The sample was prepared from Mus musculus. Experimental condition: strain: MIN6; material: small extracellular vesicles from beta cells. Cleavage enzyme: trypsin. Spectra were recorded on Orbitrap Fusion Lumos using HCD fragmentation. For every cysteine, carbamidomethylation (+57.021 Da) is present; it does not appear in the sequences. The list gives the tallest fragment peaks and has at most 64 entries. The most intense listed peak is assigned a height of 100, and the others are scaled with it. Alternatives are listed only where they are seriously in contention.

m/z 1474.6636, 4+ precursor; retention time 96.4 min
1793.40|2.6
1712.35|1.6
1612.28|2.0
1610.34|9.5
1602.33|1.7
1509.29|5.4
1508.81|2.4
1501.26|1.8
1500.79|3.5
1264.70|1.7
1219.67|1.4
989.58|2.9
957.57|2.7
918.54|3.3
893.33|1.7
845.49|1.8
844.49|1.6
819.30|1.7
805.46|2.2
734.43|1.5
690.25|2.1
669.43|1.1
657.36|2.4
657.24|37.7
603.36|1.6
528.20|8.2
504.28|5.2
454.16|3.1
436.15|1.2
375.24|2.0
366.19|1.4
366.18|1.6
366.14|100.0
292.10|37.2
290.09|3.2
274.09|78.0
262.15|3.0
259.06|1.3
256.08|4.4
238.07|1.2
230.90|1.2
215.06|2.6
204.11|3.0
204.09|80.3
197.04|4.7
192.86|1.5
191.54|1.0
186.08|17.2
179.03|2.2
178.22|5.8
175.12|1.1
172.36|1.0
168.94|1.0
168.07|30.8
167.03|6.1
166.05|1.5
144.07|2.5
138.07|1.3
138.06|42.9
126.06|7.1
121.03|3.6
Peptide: VVHAVEVALATFNAESNGSYLQLVEISR, glycosylated (about 2879 Da of glycan, composition uncertain)
Probability correct: 0.90
Peak annotations: y1 (175.12), y2 (262.15), y3 (375.24), y4 (504.28), y5 (603.36), y7 (844.49), y8 (957.57), y11 (1264.70), b7 (734.43), b8 (805.46), b9 (918.54), b10 (989.58), b12-H2O (1219.67), HexNAc fragment oxonium (138.06), HexNAc fragment oxonium (144.07), HexNAc-2H2O oxonium (168.07), HexNAc-H2O oxonium (186.08), HexNAc oxonium (204.09), NeuAc-H2O oxonium (274.09), NeuAc oxonium (292.10), HexHexNAc oxonium (366.14), Hex2HexNAc oxonium (528.20), HexHexNAcNeuAc oxonium (657.24), Y0++ (1508.81), Y1++ (1610.34)